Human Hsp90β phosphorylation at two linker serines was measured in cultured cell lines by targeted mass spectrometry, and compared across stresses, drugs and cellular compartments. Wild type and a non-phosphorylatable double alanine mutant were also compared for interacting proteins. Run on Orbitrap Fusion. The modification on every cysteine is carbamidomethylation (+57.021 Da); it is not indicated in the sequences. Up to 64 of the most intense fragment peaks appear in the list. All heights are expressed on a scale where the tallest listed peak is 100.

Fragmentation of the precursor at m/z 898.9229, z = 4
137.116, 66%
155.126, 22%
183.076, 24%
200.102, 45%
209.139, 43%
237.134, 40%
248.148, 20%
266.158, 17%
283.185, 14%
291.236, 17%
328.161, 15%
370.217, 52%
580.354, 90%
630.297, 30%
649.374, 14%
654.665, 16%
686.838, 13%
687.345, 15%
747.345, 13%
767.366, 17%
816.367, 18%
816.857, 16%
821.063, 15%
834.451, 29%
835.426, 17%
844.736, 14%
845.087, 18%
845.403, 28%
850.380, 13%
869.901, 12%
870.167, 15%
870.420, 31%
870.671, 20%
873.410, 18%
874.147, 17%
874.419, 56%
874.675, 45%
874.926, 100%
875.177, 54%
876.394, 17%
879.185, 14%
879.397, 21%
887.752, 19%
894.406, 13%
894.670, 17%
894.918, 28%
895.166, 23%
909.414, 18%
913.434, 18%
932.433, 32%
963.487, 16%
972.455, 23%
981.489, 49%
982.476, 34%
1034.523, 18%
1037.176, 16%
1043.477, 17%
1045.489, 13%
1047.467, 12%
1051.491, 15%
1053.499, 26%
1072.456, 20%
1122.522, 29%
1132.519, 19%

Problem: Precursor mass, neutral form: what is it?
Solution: With 1.00728 as the proton mass, (m/z − 1.00728) × 4 = 3591.662 Da.

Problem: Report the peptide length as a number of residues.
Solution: 33 residues.

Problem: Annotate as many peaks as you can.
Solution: {"y1+ +K[Label:13C(6)15N(2)]": 155.126, "y2+ +Q": 283.185, "y3+ +S": 370.217, "y5+ +PL": 580.354, "y6+ +S[Phospho]": 747.345, "y8+ +GQ": 932.433, "y10+ +AE": 1132.519, "b2+ +AQ": 200.102, "b3+ +Q": 328.161, "b8+": 909.414, "b10+ +AA": 1051.491, "b11+ +A": 1122.522, "b12++ +H": 630.297, "b13++ +L": 686.838, "b17++": 913.434, "b18++ +K[Label:13C(6)15N(2)]": 981.489, "b18+++": 654.665, "b23+++": 821.063, "b24+++ +A": 844.736, "b25+++ +E": 887.752, "y1-H2O+": 137.116, "y2-NH3+": 266.158, "y6-H3PO4+": 649.374, "y8-H3PO4+": 834.451, "y9-H3PO4+": 963.487, "y10-H3PO4+": 1034.523, "y15-H3PO4++": 767.366, "y16-H3PO4++": 835.426, "b2-NH3+": 183.076, "precursor-H3PO4++++": 874.419, "precursor-NH3++++": 894.670, "b13++ iso1": 687.345, "precursor-H3PO4++++ iso1": 874.675, "precursor-H3PO4++++ iso2": 874.926, "precursor-H3PO4++++ iso3": 875.177, "precursor-NH3++++ iso1": 894.918, "precursor-NH3++++ iso2": 895.166}

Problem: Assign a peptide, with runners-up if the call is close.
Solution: AQQNTDK[Label:13C(6)15N(2)]DAAAHLQTSHK[Label:13C(6)15N(2)]PSAEDAEGQS[Phospho]PLSQK[Label:13C(6)15N(2)]
ID confidence: almost certain

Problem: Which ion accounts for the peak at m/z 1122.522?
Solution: The ion b11+ accounts for m/z 1122.522: the first 11 residues (AQQNTDKDAAA), charge 1+.

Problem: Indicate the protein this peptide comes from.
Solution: Nuclear receptor-binding factor 2 (NRBF2, Q96F24), residues 86 to 118.